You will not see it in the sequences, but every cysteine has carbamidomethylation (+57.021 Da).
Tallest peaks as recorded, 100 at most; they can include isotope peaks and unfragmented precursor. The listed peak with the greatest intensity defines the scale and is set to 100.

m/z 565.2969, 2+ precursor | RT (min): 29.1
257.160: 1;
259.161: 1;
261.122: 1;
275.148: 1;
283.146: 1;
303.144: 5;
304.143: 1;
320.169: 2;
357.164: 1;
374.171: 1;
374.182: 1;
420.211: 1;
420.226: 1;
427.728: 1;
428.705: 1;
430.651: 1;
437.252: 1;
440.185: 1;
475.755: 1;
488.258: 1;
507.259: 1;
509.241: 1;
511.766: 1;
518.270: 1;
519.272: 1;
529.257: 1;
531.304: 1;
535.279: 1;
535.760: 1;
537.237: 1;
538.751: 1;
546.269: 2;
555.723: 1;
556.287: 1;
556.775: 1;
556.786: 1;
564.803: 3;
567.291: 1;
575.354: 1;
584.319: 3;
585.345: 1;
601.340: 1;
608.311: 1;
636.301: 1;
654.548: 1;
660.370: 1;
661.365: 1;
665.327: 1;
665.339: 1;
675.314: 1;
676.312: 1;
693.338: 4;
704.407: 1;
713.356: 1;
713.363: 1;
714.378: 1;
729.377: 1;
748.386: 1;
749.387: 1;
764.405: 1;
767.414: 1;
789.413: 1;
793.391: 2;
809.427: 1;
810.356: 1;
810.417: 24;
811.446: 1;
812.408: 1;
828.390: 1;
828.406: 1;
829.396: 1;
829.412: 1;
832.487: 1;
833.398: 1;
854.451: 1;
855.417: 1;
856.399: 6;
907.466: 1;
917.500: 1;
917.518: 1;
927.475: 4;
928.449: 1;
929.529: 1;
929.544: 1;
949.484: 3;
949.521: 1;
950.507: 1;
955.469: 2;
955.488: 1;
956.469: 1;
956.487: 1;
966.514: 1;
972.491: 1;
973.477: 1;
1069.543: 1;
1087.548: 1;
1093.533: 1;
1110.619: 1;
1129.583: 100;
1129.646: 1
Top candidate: YRPQ(deam)FYVR (firm, 99%)
Mods: deamidation on Q4
Elemental formula: C54H76N14O13
Calculated mass: 1128.5716 Da
Intensity explained: 84%
Bonds covered: 7 of 7
From protein: Elongation factor Tu (tuf, A0A3M7TJ53)
Protein's organism: Chryseobacterium nematophagum
Measured neutral mass: 1128.579 Da
Ion assignments: y3 437.252, y4 584.319, y5 713.363, y6 810.417, y7 966.514, b2 320.169, b4 546.269, b5 693.338, b6 856.399, b6(2+) 428.705, b7 955.469, y2-NH3 257.160, y3-NH3 420.226, y4-NH3 567.291, y6-NH3 793.391, y7-NH3 949.484, b2-NH3 303.144, a4 518.270, a5 665.339, a6 828.406, a7 927.475, parent-H2O(2+) 556.287, parent-NH3(2+) 556.775, parent 1129.583, PQ(deam)F internal 374.171, Q(deam)FY internal 440.185, PQ(deam)FY internal 537.237, PQ(deam)FYV internal 636.301, a4 isotope 519.272, parent-H2O(2+) isotope 556.786, a6 isotope 829.412, b7 isotope 956.469

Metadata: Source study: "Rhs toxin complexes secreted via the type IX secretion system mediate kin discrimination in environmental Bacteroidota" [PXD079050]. The sample originates from Chryseobacterium nematophagum. Enzyme: trypsin. Instrument: timsTOF HT.